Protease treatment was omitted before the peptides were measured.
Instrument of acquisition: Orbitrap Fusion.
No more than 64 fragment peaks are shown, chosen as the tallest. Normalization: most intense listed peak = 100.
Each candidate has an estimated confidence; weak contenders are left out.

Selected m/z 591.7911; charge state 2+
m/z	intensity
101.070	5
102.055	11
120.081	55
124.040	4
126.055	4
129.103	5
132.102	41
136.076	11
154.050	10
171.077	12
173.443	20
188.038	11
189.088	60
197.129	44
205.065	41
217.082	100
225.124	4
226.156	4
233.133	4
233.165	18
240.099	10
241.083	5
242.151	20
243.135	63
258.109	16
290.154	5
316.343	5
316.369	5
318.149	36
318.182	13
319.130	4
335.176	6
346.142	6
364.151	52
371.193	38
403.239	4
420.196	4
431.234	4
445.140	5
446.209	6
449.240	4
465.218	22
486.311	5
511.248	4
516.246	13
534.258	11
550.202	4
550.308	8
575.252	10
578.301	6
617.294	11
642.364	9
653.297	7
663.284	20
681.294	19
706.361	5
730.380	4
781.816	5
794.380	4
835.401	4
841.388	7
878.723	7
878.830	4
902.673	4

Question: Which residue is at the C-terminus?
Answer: L/I, that is, leucine or isoleucine.

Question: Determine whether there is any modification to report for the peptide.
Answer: Yes. To report: oxidation on M6.

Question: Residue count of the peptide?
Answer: Length: 10 residues.

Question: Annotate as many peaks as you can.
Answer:
y1 +I	132.102
b2 +SE	217.082
b3 +F	364.151
b5 +IG	534.258
b6 +M(ox)	681.294
b7 +I	794.380
y2-H2O	243.135
y3-H2O	371.193
b3-H2O	346.142
b5-H2O	516.246
b6-CH4SO	617.294
b6-H2O	663.284
b7-CH4SO	730.380
a2	189.088
a6	653.297
internal-GM(ox)	205.065
internal-QE-H2O	240.099
internal-IQ	242.151
internal-QE	258.109
internal-IGM(ox)	318.149
internal-FIG	318.182
internal-IGM(ox)I	431.234
internal-GM(ox)IQ	446.209
internal-FIGM(ox)	465.218
Imm-Q	101.070
Imm-E	102.055
Imm-F	120.081

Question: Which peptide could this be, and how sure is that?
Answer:
* SEFIGM(ox)IQEI (confidence 0.98)

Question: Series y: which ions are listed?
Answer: y1.